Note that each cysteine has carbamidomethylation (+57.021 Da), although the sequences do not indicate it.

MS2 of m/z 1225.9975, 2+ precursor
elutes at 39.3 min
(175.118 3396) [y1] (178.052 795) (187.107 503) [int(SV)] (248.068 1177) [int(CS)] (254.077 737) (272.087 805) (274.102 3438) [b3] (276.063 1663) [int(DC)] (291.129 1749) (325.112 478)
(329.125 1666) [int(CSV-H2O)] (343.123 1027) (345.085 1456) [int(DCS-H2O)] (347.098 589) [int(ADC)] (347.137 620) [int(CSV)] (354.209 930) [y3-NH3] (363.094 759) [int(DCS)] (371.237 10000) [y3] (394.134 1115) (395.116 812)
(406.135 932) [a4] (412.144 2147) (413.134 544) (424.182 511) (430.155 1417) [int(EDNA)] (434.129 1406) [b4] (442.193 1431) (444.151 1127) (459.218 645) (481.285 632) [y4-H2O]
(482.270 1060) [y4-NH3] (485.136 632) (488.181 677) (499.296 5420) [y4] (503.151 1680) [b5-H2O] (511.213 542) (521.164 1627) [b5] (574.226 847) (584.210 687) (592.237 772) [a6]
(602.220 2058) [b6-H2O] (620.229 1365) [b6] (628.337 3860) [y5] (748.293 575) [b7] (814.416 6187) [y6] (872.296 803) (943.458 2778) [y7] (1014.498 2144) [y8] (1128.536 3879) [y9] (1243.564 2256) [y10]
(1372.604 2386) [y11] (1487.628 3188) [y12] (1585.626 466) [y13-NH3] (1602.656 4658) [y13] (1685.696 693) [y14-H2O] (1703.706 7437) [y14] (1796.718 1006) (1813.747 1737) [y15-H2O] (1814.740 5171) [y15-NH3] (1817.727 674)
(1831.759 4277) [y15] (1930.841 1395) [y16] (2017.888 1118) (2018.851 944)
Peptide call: SADCSVQTDDEDNAEWEQPVR
Match confidence: firm, 99%
Modifications: only the fixed ones; Calculated mass: 2449.9928 Da; Intensity explained: 82%; Cleavages seen: 17 of 20

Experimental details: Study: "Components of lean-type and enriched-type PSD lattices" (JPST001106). Experimental condition: organism: Rattus norvegicus. Protease: trypsin. Peptides were fragmented with HCD and the spectra were recorded on Q Exactive.